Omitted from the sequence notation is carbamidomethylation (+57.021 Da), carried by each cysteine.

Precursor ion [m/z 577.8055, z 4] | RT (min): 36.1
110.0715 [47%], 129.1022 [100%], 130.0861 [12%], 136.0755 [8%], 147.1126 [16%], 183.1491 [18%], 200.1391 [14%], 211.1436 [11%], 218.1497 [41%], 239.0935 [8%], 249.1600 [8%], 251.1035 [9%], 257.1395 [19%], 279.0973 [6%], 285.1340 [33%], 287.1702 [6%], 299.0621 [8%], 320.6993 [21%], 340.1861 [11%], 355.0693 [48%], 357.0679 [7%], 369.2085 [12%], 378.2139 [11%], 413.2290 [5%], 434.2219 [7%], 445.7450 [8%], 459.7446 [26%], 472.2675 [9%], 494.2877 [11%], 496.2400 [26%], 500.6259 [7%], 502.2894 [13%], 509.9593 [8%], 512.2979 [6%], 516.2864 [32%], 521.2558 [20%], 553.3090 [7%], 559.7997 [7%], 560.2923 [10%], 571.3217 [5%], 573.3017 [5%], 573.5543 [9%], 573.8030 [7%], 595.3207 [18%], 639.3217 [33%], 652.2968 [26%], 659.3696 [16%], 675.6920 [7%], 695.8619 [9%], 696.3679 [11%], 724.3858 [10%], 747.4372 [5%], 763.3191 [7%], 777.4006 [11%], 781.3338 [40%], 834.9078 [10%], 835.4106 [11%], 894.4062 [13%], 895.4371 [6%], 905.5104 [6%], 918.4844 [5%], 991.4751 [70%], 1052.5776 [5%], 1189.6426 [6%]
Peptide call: (ac)-EIKVKDYISAKPLEMSSEAK - 99%
Elemental formula: C102H170N24O34S
Theoretical neutral mass: 2307.2032 Da
Error: -4.5 ppm
Neutral mass: 2307.193 Da
Annotated peaks:
ion	m/z
y1-18	129.1022
y1-17	130.0861
immonium Y	136.0755
y1	147.1126
int. PL-28	183.1491
y2-18	200.1391
int. PL	211.1436
y2	218.1497
int. DY-28	251.1035
int. DY	279.0973
int. SAK	287.1702
b5^2+	320.6993
int. PLE	340.1861
b6-18^2+	369.2085
b6^2+	378.2139
b3	413.2290
y4	434.2219
b7^2+	459.7446
b12^3+	472.2675
b4-18	494.2877
y9^2+	496.2400
b13^3+	509.9593
b4	512.2979
b8^2+	516.2864
y5	521.2558
b9^2+	559.7997
y10^2+	560.2923
parent-18^4+	573.3017
parent-17^4+	573.5543
parent-17^4+ iso1	573.8030
b10^2+	595.3207
y12^2+	639.3217
y6	652.2968
b11^2+	659.3696
y13^2+	695.8619
y13^2+ iso1	696.3679
y7-18	763.3191
y14^2+	777.4006
y7	781.3338
y15^2+	834.9078
y15^2+ iso1	835.4106
y8	894.4062
b7	918.4844
y9	991.4751
b10	1189.6426

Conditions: The sample was prepared from Homo sapiens. Dissociation method: HCD.